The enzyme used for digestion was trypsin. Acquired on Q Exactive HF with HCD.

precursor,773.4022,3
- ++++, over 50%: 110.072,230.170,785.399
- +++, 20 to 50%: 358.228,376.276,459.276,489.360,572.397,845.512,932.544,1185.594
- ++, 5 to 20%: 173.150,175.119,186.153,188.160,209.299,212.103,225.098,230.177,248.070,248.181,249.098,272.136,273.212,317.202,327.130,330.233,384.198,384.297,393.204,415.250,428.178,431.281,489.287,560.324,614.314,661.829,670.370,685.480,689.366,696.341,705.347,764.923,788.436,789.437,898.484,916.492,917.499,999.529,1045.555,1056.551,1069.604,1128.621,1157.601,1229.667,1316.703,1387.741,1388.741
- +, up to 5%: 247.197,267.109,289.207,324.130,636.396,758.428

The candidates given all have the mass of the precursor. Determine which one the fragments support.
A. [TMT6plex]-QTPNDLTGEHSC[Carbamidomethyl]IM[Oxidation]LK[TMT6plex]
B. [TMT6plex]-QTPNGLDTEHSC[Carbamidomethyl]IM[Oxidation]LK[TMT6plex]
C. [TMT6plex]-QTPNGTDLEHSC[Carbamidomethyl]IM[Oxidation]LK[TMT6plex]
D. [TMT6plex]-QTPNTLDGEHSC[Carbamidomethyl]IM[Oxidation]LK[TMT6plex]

Answer: A
b and y ions with a match: 13 for A, 10 for B, 10 for C and 11 for D.

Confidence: confident, 99%
Marked peaks: {"y1": 376.276, "y2": 489.360, "y3": 636.396, "b1": 358.228, "b2": 459.276, "b4": 670.370, "b5": 785.399, "b6": 898.484, "b7": 999.529, "b8": 1056.551, "b9": 1185.594, "b10 2+": 661.829, "b11 2+": 705.347, "y3-CH4SO": 572.397, "y4-CH4SO": 685.480, "y5-CH4SO": 845.512, "y6-CH4SO": 932.544, "y7-CH4SO": 1069.604, "b11-H2O 2+": 696.341, "a1": 330.233, "a2": 431.281, "a9": 1157.601, "int. PN": 212.103, "int. HS": 225.098, "int. SC[Carbamidomethyl]": 248.070, "int. EH-H2O": 249.098, "int. EH": 267.109, "int. GEH": 324.130, "int. PND": 327.130, "int. TPND": 428.178, "imm(H)": 110.072, "tag ion": 230.170}
Looks chimeric with: [TMT6plex]-STAAEVQQVLNR [z=2] - y1 175.119, b3 489.287, b4 560.324, b5 689.366, b6 788.436, b7 916.492